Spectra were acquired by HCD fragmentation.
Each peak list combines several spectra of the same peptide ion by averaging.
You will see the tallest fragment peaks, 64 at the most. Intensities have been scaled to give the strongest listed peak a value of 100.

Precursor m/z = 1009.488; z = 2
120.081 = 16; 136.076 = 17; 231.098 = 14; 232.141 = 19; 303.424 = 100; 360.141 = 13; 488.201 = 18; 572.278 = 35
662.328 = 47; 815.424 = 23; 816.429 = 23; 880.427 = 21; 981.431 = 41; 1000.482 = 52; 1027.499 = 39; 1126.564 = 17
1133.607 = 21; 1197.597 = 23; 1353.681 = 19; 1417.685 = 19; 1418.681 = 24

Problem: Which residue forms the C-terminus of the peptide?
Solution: The residue is arginine (R).

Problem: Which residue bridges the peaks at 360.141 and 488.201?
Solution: The separation is 128.060, consistent with glutamine (Q) at residue mass 128.059.

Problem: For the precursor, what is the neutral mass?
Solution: 2016.961 Da, which is the difference m/z − 1.00728 multiplied by 2.

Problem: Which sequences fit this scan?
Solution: TEEQLGYAVFAFPM[Oxidation]SVGR, probability 0.99

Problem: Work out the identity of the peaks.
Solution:
F immonium	120.081
Y immonium	136.076
b(2)	231.098
y(2)	232.141
b(3)	360.141
b(4)	488.201
y(6)	662.328
y(8)-CH4SO	816.429
y(8)	880.427
parent-H2O 2+	1000.482
y(9)	1027.499
y(10)	1126.564
y(11)-CH4SO	1133.607
y(11)	1197.597
y(13)-CH4SO	1353.681
y(13)	1417.685
y(13) iso1	1418.681

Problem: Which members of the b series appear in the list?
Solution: b2, b3 and b4.

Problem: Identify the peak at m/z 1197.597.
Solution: The ion y(11) gives the peak at m/z 1197.597; it corresponds to the last 11 residues (AVFAFPMSVGR), charge 1+.

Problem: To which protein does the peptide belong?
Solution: Protease 3 (ptrA, P05458), residues 793 to 810.

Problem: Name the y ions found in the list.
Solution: y2, y6, y8, y9, y10, y11 and y13.